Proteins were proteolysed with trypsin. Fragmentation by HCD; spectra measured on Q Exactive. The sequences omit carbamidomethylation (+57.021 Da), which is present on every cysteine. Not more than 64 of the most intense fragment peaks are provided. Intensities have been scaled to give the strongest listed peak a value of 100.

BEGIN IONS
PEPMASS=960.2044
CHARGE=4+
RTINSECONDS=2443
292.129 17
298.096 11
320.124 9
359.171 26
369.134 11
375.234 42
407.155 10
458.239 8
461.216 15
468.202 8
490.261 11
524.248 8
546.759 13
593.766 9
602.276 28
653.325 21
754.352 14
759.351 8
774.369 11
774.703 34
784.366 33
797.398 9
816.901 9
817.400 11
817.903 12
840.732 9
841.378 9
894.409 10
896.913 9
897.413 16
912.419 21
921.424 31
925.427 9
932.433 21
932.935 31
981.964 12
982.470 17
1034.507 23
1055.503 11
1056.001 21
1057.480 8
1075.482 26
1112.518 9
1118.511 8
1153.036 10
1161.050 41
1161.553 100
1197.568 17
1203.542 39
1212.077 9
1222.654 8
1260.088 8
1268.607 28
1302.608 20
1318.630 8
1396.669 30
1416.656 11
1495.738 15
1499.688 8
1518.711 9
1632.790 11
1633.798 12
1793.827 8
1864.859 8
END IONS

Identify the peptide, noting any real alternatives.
{"FGDSPIHSAYQVNTPNFVACHVQAYLHMYDVTR": "99%"}

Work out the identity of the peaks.
292.129 a3, 298.096 int(CH), 320.124 b3, 359.171 int(PNF), 369.134 int(ACH), 375.234 y3, 407.155 b4, 458.239 int(PNFV), 461.216 y7 2+, 468.202 int(VACH), 490.261 y4, 593.766 b11-NH3 2+, 602.276 b11 2+, 653.325 y5, 754.352 b7, 759.351 b14 2+, 774.369 y19 3+, 784.366 y6, 816.901 y13 2+, 817.400 y13 2+ iso1, 817.903 y13 2+ iso2, 841.378 b8, 894.409 b9-H2O, 896.913 y14 2+, 897.413 y14 2+ iso1, 912.419 b9, 921.424 y7, 932.433 y15 2+, 932.935 y15 2+ iso1, 981.964 y16 2+, 982.470 y16 2+ iso1, 1034.507 y8, 1055.503 y17 2+, 1056.001 y17 2+ iso1, 1057.480 b10-H2O, 1075.482 b10, 1112.518 y18 2+, 1161.050 y19 2+, 1161.553 y19 2+ iso1, 1197.568 y9, 1203.542 b11, 1260.088 y21-NH3 2+, 1268.607 y10, 1302.608 b12, 1396.669 y11, 1416.656 b13, 1495.738 y12, 1499.688 b14-H2O, 1518.711 b27-H2O 2+, 1632.790 y13, 1633.798 y13 iso1

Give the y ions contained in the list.
y3, y4, y5, y6, y7, y8, y9, y10, y11, y12, y13, y14, y15, y16, y17, y18 and y19.